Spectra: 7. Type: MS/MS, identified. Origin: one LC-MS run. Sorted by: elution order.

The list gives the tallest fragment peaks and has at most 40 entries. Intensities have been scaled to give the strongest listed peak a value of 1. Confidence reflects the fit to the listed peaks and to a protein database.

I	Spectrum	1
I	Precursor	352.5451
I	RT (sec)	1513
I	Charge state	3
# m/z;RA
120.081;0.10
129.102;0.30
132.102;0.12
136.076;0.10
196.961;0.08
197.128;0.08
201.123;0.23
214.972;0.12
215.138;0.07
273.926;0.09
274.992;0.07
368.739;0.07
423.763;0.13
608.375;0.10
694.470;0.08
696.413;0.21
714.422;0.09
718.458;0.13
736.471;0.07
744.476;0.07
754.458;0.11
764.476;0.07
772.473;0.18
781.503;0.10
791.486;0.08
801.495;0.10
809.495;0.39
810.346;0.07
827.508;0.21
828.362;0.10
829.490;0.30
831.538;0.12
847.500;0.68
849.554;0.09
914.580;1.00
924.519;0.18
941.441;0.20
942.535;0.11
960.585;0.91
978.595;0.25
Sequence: DLKRKPADL (fairly confident)
Explained peaks:
* 132.102 = y1
* 201.123 = a2
* 781.503 = a7
* 791.486 = b7-H2O
* 809.495 = b7
* 827.508 = y7
* 924.519 = b8

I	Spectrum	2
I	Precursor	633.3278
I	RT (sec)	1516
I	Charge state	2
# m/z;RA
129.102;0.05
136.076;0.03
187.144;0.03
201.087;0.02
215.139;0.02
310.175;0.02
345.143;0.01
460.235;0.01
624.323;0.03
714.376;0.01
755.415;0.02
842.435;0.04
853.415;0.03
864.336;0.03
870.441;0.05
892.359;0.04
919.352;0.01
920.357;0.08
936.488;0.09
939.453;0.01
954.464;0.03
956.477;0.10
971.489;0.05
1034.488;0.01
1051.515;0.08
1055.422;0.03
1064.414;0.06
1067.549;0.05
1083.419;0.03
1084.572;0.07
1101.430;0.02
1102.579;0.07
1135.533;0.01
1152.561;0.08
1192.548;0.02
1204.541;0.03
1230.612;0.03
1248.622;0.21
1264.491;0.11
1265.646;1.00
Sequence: LTDVREQNKY (confident)
Explained peaks:
* 136.076 = imm. Y
* 187.144 = a2
* 215.139 = b2
* 310.175 = y2
* 460.235 = y7-NH3^2
* 624.323 = prec-H2O^2
* 714.376 = b6
* 842.435 = b7
* 936.488 = y7
* 939.453 = b8-NH3
* 956.477 = b8
* 1034.488 = y8-NH3
* 1051.515 = y8
* 1067.549 = b9-NH3
* 1084.572 = b9
* 1135.533 = y9-NH3
* 1152.561 = y9
* 1265.646 = prec

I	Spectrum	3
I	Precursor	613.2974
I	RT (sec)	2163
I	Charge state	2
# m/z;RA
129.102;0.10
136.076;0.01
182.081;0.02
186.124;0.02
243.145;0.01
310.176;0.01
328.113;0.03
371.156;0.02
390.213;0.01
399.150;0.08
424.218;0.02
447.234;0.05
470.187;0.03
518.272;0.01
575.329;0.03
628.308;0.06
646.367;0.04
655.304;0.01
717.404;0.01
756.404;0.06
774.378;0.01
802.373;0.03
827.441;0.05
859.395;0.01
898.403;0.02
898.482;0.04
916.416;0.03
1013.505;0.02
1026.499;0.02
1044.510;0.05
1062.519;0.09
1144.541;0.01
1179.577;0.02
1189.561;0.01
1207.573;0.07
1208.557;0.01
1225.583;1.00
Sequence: (pyro)-QTDAAKGFGGKY (confident)
Explained peaks:
* 136.076 = imm. Y
* 182.081 = y1
* 243.145 = internal GGK
* 310.176 = y2
* 328.113 = b3
* 371.156 = a4
* 390.213 = internal KGFG
* 399.150 = b4
* 424.218 = y4
* 470.187 = b5
* 628.308 = y6
* 655.304 = b7
* 756.404 = y7
* 774.378 = a8
* 802.373 = b8
* 827.441 = y8
* 859.395 = b9
* 898.403 = b10-H2O
* 898.482 = y9
* 916.416 = b10
* 1013.505 = y10
* 1026.499 = b11-H2O
* 1044.510 = b11
* 1225.583 = prec

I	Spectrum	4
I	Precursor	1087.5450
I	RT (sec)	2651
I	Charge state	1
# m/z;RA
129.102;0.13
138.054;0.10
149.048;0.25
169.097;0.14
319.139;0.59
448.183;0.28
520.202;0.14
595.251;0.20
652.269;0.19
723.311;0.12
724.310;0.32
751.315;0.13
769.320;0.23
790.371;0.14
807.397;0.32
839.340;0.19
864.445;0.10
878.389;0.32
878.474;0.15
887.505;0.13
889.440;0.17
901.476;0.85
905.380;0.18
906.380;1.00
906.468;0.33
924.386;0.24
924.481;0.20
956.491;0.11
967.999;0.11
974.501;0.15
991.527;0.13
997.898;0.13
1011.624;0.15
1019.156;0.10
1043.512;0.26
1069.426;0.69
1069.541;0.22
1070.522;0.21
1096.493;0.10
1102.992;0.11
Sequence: GETSYIRVY (fairly confident)
Explained peaks:
* 520.202 = b5-H2O
* 790.371 = b7-NH3
* 807.397 = b7
* 878.474 = a8
* 889.440 = b8-NH3
* 901.476 = y7
* 906.468 = b8
* 1069.541 = prec-H2O
* 1070.522 = prec-NH3
Likely also present: FTDAGFEHY [z=1] - y2 319.139, y3 448.183, y4 595.251, y5 652.269, y6 723.311, b8 905.380

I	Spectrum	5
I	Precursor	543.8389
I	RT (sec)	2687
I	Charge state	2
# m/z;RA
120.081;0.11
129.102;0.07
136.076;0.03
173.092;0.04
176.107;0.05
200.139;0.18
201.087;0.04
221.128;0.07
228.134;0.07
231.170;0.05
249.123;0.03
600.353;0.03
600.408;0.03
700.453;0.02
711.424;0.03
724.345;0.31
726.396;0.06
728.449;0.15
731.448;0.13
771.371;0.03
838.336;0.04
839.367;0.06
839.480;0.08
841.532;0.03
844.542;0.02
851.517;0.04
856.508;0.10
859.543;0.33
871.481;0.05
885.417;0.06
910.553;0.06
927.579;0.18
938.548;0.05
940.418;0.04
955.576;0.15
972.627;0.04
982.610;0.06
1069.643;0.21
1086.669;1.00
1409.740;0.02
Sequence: NLKMKIQVL (confident)
Explained peaks:
* 200.139 = a2
* 228.134 = b2
* 231.170 = y2
* 600.408 = y5
* 700.453 = a6
* 711.424 = b6-NH3
* 728.449 = b6
* 731.448 = y6
* 839.480 = b7-NH3
* 856.508 = b7
* 859.543 = y7
* 927.579 = a8
* 938.548 = b8-NH3
* 955.576 = b8
* 972.627 = y8
* 1086.669 = prec

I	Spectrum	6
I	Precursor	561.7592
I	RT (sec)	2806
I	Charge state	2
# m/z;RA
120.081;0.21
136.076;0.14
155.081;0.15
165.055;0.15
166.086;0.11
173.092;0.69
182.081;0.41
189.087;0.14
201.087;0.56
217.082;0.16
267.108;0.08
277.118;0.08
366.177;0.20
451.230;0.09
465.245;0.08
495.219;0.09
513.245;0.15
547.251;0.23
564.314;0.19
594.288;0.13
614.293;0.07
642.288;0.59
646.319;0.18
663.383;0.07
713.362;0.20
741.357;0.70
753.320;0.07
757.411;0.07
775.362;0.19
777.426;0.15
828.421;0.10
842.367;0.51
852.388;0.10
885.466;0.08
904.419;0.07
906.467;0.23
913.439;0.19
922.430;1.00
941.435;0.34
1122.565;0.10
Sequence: AEFEVHEVY (confident)
Explained peaks:
* 120.081 = imm. F
* 136.076 = imm. Y
* 173.092 = a2
* 182.081 = y1
* 201.087 = b2
* 267.108 = internal HE
* 277.118 = internal EF
* 366.177 = internal EVH
* 465.245 = internal VHEV
* 495.219 = internal EVHE
* 513.245 = internal FEVH
* 547.251 = y4
* 646.319 = y5
* 775.362 = y6
* 842.367 = b7
* 904.419 = y7-H2O
* 913.439 = a8
* 922.430 = y7
* 941.435 = b8

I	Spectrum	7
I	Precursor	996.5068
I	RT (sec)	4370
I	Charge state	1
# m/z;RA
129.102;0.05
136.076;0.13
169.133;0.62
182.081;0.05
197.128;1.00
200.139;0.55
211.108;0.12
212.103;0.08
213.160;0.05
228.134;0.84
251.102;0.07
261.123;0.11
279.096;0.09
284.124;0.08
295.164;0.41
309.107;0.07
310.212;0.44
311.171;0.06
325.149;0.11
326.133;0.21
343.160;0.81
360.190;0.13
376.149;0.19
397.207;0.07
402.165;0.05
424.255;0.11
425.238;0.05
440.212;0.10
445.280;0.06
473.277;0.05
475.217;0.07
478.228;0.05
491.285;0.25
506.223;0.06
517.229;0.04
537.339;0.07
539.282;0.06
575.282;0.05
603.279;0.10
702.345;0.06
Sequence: NIDYPVLY (confident)
Explained peaks:
* 136.076 = imm. Y
* 169.133 = internal PV-CO
* 182.081 = y1
* 197.128 = internal PV
* 200.139 = a2
* 213.160 = internal VL
* 228.134 = b2
* 251.102 = internal DY-CO
* 261.123 = internal YP
* 279.096 = internal DY
* 295.164 = y2
* 310.212 = internal PVL
* 343.160 = b3
* 360.190 = internal YPV
* 376.149 = internal DYP
* 473.277 = y4-H2O
* 475.217 = internal DYPV
* 478.228 = a4
* 491.285 = y4
* 506.223 = b4
* 575.282 = a5
* 603.279 = b5
* 702.345 = b6

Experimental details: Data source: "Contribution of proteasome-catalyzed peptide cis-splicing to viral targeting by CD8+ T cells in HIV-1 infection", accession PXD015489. Species of origin: Homo sapiens. The study asks whether proteasome-catalyzed peptide cis-splicing generates HLA class I-bound HIV-1 epitopes on infected cells. HLA-I peptides were immunoprecipitated from HIV-1-infected and uninfected human cell lines (C8166 T cells and CD4.221 single HLA allele transfectants) and sequenced de novo by LC-MS/MS to find spliced viral peptides. Conditions of this sample: strain: C8166; material: T cell line cells; treatment: uninfected; extract: HLA class I-bound peptides (W6/32 immunoprecipitation). Take into account that no protease digestion was applied to these peptides. The instrument used was Orbitrap Fusion Lumos.